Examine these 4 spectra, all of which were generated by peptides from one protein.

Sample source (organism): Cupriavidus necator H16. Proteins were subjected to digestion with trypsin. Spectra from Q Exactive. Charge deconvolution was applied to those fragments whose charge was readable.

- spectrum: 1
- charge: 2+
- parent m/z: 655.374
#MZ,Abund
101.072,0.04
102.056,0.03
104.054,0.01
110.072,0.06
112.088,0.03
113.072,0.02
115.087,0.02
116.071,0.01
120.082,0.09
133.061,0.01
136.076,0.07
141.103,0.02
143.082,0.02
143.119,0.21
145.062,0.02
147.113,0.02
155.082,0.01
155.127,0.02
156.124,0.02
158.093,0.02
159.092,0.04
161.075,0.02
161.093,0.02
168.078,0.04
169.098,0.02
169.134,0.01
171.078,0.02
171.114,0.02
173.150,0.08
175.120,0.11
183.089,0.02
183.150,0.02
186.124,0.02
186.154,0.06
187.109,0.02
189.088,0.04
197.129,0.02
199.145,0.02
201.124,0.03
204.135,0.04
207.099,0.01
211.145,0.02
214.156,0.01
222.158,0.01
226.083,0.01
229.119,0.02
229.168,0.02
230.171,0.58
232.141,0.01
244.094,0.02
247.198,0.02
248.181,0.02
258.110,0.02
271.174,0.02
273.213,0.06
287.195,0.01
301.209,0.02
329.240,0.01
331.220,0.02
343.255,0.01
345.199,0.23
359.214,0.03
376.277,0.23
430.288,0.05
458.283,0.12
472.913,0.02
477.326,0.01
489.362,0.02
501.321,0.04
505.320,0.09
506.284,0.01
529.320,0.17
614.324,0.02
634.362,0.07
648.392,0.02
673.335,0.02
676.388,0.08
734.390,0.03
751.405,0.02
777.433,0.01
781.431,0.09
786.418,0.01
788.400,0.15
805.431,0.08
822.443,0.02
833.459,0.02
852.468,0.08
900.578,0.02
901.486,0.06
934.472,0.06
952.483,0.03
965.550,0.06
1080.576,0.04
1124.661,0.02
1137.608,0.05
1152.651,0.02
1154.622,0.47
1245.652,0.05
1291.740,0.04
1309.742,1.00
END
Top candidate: [+229.1629]-DLAFEEK[+229.1629], very strong, 99%
Assignments: 376.28 [y1+]; 505.32 [y2+]; 634.36 [y3+]; 781.43 [y4+]; 852.47 [y5+]; 965.55 [y6+]; 345.20 [b1+]; 458.28 [b2+]; 529.32 [b3+]; 676.39 [b4+]; 805.43 [b5+]; 934.47 [b6+]; 430.29 [a2+]; 501.32 [a3+]; 648.39 [a4+]; 777.43 [a5+]; 1309.74 [precursor+]; 102.06 [Imm-E]; 120.08 [Imm-F]; 230.17 [cleaved tag]

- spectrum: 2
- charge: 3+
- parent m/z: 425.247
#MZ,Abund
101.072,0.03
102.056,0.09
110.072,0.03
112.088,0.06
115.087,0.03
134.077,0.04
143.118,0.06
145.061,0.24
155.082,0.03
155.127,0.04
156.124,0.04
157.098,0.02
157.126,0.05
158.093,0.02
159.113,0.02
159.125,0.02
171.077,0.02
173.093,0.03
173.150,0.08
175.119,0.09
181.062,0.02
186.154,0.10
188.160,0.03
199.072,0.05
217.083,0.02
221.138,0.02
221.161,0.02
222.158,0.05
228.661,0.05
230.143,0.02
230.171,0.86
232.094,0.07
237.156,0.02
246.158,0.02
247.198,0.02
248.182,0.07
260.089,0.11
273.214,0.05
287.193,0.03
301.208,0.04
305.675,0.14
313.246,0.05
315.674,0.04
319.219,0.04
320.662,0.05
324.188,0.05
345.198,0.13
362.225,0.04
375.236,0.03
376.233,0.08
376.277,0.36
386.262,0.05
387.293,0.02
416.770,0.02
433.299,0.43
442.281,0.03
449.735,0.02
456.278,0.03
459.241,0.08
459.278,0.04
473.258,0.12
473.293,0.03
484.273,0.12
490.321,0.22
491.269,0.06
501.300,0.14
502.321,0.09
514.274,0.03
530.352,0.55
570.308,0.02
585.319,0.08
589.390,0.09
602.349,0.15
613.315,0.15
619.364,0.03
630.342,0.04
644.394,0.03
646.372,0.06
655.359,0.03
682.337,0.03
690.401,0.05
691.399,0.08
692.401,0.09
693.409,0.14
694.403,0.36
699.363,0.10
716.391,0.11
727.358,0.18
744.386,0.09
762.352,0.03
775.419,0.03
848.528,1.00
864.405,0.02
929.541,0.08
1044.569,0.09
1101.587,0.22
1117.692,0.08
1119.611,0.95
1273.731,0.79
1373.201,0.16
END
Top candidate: [+229.1629]-DRENPGK[+229.1629], very strong, 99%
Assignments: 376.28 [y1+]; 433.30 [y2+]; 530.35 [y3+]; 644.39 [y4+]; 929.54 [y6+]; 345.20 [b1+]; 501.30 [b2+]; 630.34 [b3+]; 315.67 [b3++]; 744.39 [b4+]; 449.74 [b6++]; 484.27 [b2-NH3+]; 613.32 [b3-NH3+]; 727.36 [b4-NH3+]; 602.35 [a3+]; 716.39 [a4+]; 1273.73 [precursor+]; 102.06 [Imm-E]; 112.09 [Imm-R-NH3]; 230.17 [cleaved tag]

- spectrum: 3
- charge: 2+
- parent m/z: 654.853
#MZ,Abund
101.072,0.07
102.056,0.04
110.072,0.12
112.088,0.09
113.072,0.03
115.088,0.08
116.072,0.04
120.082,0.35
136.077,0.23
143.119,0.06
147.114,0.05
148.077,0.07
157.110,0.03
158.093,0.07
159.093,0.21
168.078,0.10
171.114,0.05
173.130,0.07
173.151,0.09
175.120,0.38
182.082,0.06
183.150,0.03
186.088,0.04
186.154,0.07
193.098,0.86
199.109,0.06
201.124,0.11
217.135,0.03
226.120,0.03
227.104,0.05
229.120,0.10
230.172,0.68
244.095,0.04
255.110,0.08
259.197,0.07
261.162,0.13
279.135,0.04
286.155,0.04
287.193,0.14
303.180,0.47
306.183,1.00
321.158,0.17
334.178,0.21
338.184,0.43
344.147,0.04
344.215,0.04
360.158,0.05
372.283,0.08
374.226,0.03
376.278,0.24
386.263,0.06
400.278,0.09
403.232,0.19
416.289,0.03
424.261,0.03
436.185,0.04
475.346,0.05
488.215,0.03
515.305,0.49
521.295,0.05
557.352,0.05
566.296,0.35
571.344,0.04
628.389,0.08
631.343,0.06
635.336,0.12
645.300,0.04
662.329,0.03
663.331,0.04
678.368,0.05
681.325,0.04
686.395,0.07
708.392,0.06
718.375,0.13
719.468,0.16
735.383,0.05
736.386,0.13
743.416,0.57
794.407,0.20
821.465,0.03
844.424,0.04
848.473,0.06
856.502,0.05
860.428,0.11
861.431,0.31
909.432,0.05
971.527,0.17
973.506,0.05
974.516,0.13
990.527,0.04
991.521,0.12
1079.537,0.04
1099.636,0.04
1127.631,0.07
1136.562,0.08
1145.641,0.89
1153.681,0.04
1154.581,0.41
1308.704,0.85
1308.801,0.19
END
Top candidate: [+229.1629]-GIDIDLDRY, very strong, 99%
Assignments: 182.08 [y1+]; 338.18 [y2+]; 566.30 [y4+]; 681.33 [y5+]; 794.41 [y6+]; 909.43 [y7+]; 287.19 [b1+]; 400.28 [b2+]; 515.31 [b3+]; 628.39 [b4+]; 743.42 [b5+]; 856.50 [b6+]; 971.53 [b7+]; 1127.63 [b8+]; 321.16 [y2-NH3+]; 436.19 [y3-NH3+]; 259.20 [a1+]; 372.28 [a2+]; 1099.64 [a8+]; 1308.70 [precursor+]; 344.15 [int. DID]; 112.09 [Imm-R-NH3]; 136.08 [Imm-Y]; 230.17 [cleaved tag]

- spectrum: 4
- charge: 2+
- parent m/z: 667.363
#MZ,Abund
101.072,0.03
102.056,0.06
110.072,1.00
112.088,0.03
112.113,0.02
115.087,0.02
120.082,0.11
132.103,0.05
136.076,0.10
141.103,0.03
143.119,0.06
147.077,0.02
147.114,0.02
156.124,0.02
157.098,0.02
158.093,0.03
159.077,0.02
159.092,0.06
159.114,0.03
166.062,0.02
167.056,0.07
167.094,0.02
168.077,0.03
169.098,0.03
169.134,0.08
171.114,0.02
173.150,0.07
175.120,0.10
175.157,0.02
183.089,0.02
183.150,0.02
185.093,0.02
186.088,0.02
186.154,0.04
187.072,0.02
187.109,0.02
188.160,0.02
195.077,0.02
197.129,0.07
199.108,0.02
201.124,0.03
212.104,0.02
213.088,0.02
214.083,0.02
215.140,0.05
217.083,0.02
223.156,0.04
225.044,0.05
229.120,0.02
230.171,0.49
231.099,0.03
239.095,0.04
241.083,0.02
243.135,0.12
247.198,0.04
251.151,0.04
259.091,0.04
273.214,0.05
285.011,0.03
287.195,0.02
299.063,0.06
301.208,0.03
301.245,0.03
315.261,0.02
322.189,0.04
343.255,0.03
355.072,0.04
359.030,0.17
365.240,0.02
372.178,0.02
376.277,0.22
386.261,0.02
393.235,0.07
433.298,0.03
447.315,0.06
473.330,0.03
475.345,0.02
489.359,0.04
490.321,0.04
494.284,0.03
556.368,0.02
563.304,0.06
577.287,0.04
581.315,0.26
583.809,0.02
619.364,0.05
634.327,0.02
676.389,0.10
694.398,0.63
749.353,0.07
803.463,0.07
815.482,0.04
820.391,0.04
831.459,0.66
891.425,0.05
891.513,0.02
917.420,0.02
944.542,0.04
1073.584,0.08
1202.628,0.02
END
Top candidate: [+229.1629]-YTSIHIEEL, very strong, 99%
Assignments: 132.10 [y1+]; 393.24 [b1+]; 494.28 [b2+]; 581.32 [b3+]; 694.40 [b4+]; 831.46 [b5+]; 944.54 [b6+]; 1073.58 [b7+]; 1202.63 [b8+]; 243.14 [y2-H2O+]; 372.18 [y3-H2O+]; 563.30 [b3-H2O+]; 676.39 [b4-H2O+]; 365.24 [a1+]; 803.46 [a5+]; 201.12 [int. SI]; 223.16 [int. IH-CO]; 251.15 [int. IH]; 102.06 [Imm-E]; 110.07 [Imm-H]; 136.08 [Imm-Y]; 230.17 [cleaved tag]

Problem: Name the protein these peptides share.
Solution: DNA-directed RNA polymerase subunit beta (rpoB, Q0K606).

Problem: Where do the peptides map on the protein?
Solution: DRENPGK (110-116), YTSIHIEEL (834-842), DLAFEEK (1045-1051), GIDIDLDRY (1360-1368).

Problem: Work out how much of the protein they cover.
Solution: covered=32; length=1368 residues; coverage=2%